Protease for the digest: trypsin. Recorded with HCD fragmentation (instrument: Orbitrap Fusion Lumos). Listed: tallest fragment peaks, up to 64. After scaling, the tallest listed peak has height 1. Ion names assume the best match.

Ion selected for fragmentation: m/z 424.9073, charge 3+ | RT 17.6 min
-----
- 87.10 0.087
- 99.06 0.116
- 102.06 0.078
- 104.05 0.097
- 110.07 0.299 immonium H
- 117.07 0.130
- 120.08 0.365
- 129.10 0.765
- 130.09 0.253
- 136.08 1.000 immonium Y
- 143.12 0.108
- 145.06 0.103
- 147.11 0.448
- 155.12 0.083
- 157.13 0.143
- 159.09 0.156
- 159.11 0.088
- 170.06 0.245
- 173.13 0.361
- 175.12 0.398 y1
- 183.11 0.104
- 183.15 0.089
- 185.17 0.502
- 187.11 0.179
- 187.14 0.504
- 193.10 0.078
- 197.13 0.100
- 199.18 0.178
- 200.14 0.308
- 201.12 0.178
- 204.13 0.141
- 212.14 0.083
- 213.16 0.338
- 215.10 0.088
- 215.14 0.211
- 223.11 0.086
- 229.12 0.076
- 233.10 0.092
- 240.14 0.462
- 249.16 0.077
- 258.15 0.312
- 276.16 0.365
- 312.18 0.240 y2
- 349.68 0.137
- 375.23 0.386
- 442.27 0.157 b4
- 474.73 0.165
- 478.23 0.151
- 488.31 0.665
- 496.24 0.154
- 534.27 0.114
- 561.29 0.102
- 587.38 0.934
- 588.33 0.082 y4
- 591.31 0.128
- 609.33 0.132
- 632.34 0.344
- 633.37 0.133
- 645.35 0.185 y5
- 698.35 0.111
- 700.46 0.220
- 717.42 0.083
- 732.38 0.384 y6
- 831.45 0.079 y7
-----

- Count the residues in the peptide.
  Peptide length = 11 residues.

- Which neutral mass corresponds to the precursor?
  It is 1271.700 Da, since (m/z − 1.00728) × 3 gives that value.

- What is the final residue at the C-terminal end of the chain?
  Arginine [R].

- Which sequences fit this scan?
  #1 KVDVVSGYIHR (confidence 99%)